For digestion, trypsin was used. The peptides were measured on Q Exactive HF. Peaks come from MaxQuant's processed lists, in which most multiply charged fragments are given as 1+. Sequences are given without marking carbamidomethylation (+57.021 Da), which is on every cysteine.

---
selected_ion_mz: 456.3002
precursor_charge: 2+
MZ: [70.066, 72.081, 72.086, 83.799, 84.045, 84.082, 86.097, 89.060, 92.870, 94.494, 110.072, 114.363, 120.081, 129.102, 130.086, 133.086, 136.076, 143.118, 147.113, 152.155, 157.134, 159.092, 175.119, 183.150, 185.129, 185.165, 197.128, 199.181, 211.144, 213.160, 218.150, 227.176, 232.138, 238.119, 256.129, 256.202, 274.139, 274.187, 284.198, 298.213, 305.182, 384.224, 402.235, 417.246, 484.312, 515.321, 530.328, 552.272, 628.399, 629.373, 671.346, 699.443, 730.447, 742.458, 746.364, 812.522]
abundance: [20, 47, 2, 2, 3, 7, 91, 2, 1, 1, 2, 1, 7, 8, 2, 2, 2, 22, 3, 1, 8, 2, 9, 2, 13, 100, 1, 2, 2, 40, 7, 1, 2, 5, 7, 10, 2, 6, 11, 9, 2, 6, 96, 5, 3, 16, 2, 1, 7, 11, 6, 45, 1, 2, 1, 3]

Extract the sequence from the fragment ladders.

The 2+ precursor ion, m/z 456.3002, has neutral mass 910.586 Da.

y series, reading in from the C-terminus, initial value water plus a proton (19.018):
y1 147.113: +128.095 = K
y2 218.150: +71.037 = A
y3 305.182: +87.032 = S
y4 402.235: +97.053 = P
y5 515.321: +113.086 = L/I
y6 628.399: +113.078 = L/I
y7 699.443: +71.044 = A
y8 812.522: +113.079 = L/I
Mass difference, last y ion to MH+: 99.07 = V

The b series goes from the N-terminus, and its starting value is a proton (1.007):
b2 213.160: +212.153 = a gap (could be L/I + V, in either order)
b3 284.198: +71.038 = A

Assigned peptide VLALIPSAK, theoretical mass 910.585 Da. The mass differences alone cannot distinguish L from I.

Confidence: confident, 99%
Annotation:
147.113 → y1
218.150 → y2
305.182 → y3
402.235 → y4
515.321 → y5
628.399 → y6
699.443 → y7
812.522 → y8
213.160 → b2
284.198 → b3
129.102 → y1-H2O
130.086 → y1-NH3
384.224 → y4-H2O
185.165 → a2
256.202 → a3
157.134 → int LA-CO
183.150 → int IP-CO
185.129 → int LA
199.181 → int LI-CO
211.144 → int IP
227.176 → int LI
238.119 → int PSA-H2O
256.129 → int PSA
298.213 → int LAL
70.066 → imm(P)
72.081 → imm(V)
84.082 → imm(K-NH3)
86.097 → imm(L/I)